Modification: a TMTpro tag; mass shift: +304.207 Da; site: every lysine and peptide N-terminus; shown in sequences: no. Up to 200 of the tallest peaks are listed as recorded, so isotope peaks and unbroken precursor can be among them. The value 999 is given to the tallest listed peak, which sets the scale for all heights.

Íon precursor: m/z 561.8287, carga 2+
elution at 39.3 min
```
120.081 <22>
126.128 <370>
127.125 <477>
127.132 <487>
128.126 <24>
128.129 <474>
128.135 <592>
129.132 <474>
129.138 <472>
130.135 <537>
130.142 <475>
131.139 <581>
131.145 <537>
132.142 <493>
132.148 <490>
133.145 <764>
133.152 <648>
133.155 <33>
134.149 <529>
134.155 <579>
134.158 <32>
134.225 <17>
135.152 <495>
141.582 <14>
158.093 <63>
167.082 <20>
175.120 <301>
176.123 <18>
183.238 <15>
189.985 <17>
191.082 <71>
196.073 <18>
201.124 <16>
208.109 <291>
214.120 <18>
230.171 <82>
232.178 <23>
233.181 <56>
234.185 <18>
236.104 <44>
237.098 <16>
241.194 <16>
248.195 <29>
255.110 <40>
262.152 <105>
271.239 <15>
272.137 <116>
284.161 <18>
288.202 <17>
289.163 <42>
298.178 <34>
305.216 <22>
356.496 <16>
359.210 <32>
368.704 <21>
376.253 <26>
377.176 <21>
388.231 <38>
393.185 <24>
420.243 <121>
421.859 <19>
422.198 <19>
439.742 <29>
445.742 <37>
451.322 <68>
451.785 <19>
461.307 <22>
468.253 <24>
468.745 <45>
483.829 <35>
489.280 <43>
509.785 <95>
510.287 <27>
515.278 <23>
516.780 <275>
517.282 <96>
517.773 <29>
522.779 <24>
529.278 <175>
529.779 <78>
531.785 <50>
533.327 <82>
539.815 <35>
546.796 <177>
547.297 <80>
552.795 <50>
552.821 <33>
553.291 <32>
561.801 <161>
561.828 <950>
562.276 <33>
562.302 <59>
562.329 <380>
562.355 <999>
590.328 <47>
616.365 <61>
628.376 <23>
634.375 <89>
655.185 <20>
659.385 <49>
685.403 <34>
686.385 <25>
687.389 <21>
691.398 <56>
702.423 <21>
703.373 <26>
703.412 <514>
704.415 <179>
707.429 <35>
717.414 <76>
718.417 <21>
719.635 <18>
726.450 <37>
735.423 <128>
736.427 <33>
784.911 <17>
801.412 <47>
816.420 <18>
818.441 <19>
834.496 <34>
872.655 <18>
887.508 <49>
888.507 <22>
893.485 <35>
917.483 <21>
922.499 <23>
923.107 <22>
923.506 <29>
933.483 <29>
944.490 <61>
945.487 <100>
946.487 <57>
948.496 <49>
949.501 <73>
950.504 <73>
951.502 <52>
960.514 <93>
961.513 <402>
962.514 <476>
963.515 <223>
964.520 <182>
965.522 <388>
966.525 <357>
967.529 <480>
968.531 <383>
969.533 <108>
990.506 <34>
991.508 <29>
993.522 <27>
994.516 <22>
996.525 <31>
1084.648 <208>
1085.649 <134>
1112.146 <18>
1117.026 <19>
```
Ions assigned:
| m/z | ion |
|---|---|
| 175.120 | y1 +R |
| 289.163 | y2 +N |
| 388.231 | y3 +V |
| 489.280 | y4 +T |
| 590.328 | y5 +T |
| 703.412 | y6 +L |
| 420.243 | b1 +D |
| 533.327 | b2 +L |
| 634.375 | b3 +T |
| 735.423 | b4 +T |
| 834.496 | b5 +V |
| 158.093 | y1-NH3 |
| 272.137 | y2-NH3 |
| 685.403 | y6-H2O |
| 686.385 | y6-NH3 |
| 616.365 | b3-H2O |
| 717.414 | b4-H2O |
| 707.429 | a4 |
| 552.821 | precursor-H2O^2+ |
| 561.828 | precursor^2+ |
| 305.216 | intact tag |
| 126.128 | reporter ion |
| 127.125 | reporter ion |
| 127.132 | reporter ion |
| 128.126 | reporter ion |
| 128.129 | reporter ion |
| 128.135 | reporter ion |
| 129.132 | reporter ion |
| 129.138 | reporter ion |
| 130.135 | reporter ion |
| 130.142 | reporter ion |
| 131.139 | reporter ion |
| 131.145 | reporter ion |
| 132.142 | reporter ion |
| 132.148 | reporter ion |
| 133.145 | reporter ion |
| 133.152 | reporter ion |
| 133.155 | reporter ion |
| 134.149 | reporter ion |
| 134.155 | reporter ion |
| 134.158 | reporter ion |
| 135.152 | reporter ion |
| 176.123 | y1 13C |
| 562.329 | precursor^2+ 13C |
| 687.389 | y6-NH3 13C |
| 704.415 | y6 13C |
| 718.417 | b4-H2O 13C |
| 736.427 | b4 13C |
Candidate sequences:
  DLTTVNR: 99%
PTMs: only the fixed ones
Calculated mass: 1121.6365 Da
Error: +5.6 ppm
Matched intensity: 60%
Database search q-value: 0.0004
Organism: Mus musculus

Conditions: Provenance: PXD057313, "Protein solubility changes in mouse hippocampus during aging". Sample origin: Mus musculus. The sample: run type: fraction series; material: hippocampus; fraction: 34. The peptides result from digestion with trypsin. Acquisition: HCD on Orbitrap Exploris 480.